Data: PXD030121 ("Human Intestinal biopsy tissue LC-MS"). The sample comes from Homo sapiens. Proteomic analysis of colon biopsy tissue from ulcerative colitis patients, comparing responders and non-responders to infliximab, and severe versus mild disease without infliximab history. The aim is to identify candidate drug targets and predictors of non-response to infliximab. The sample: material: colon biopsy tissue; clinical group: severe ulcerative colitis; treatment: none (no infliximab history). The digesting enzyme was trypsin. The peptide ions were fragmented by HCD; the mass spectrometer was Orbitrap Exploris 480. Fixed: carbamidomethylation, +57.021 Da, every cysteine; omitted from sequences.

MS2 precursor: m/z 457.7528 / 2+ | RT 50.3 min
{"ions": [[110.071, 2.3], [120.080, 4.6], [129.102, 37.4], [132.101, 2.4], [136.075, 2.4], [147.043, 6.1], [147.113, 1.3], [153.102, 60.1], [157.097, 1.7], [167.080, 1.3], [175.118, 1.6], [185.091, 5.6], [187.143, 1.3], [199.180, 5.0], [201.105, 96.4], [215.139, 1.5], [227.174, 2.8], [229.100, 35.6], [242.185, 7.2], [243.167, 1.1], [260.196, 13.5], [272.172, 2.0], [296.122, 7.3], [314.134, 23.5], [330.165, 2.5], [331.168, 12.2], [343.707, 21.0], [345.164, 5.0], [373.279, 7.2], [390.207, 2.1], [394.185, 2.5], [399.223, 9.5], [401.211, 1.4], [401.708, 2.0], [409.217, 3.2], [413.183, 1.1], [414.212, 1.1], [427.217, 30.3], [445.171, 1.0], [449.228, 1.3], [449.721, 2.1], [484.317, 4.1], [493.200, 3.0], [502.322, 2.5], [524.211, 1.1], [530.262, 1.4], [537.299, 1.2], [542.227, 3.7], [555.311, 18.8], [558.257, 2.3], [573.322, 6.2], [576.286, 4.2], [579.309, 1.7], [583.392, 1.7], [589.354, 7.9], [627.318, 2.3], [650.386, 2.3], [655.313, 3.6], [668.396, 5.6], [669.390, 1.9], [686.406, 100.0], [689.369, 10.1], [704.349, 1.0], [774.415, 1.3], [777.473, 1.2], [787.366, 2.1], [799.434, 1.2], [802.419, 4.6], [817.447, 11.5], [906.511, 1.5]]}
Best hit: PMPSELKL
ID confidence: almost certain, 99%
Modifications: none | Formula: C41H71N9O12S | Mass error: -3.5 ppm | Bonds covered: 7 of 7 | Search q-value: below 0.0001 | Protein: Glyoxylate reductase/hydroxypyruvate reductase (GRHPR, Q9UBQ7) | Protein's organism: Homo sapiens | Measured neutral mass: 913.491 Da | Cleavage: one end was not made by the enzyme | Residues the ladder does not order: none
Peak identities:
* 132.101 = y1
* 157.097 = PS-CO internal
* 167.080 = PS-H2O internal
* 185.091 = PS internal
* 201.105 = a2
* 229.100 = b2
* 242.185 = y2-H2O
* 243.167 = y2-NH3
* 260.196 = y2
* 296.122 = PSE-H2O internal
* 314.134 = PSE internal
* 330.165 = SEL internal
* 343.707 = y6^2
* 373.279 = y3
* 413.183 = b4
* 427.217 = PSEL internal
* 445.171 = MPSE internal
* 502.322 = y4
* 524.211 = b5-H2O
* 542.227 = b5
* 555.311 = PSELK internal
* 589.354 = y5
* 627.318 = a6
* 655.313 = b6
* 668.396 = y6-H2O
* 686.406 = y6
* 799.434 = y7-H2O
* 817.447 = y7